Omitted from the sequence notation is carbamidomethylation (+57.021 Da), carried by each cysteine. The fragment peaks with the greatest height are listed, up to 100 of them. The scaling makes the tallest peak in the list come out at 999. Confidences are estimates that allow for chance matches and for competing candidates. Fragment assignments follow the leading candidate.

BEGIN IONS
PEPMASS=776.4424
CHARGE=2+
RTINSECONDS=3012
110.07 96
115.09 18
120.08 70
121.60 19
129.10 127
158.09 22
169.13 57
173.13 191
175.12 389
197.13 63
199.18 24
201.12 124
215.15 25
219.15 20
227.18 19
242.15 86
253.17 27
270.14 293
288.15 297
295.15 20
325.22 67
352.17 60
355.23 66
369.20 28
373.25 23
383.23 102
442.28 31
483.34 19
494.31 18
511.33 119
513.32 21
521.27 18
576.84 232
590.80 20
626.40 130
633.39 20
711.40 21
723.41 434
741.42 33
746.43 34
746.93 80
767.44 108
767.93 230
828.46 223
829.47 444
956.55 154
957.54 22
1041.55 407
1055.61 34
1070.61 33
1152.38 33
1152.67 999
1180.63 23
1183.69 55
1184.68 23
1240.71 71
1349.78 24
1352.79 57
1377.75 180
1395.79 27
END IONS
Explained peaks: 175.12 is y1 +R, 369.20 is y3 +GH, 829.47 is y7, 1041.55 is y9 +PD, 521.27 is y9 2+, 242.15 is b3 +AGL, 355.23 is b4 +L, 511.33 is b5 +R, 723.41 is b7 +PD, 1070.61 is b10 +YAL, 1183.69 is b11 +L, 1240.71 is b12 +G, 1377.75 is b13 +H, 158.09 is y1-NH3, 295.15 is y2-NH3, 352.17 is y3-NH3, 1180.63 is y10-NH3, 494.31 is b5-NH3, 483.34 is a5, 767.44 is prec-H2O 2+, 767.93 is prec-NH3 2+, 199.18 is int(LL-CO), 227.18 is int(LL), 110.07 is immonium H
Assignment: AGLLRPDYALLGHR
Certainty: near certain, 99%
Could also be: none in contention
PTMs: none
Calculated monoisotopic mass: 1550.8681 Da
Intensity explained: 44%
Bond coverage: 8 of 13
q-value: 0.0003
Protein: N-acetylmuramoyl-L-alanine amidase (PGLYRP2, Q96PD5)
Location: 510-523
Neutral mass: 1550.870 Da
Order not shown by the fragments: A1-L3, P6-D7, Y8-L10

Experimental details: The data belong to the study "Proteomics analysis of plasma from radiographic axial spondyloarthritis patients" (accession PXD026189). Biological source: Homo sapiens. Peptides were generated by digestion with trypsin. Instrument for these spectra: Q Exactive HF.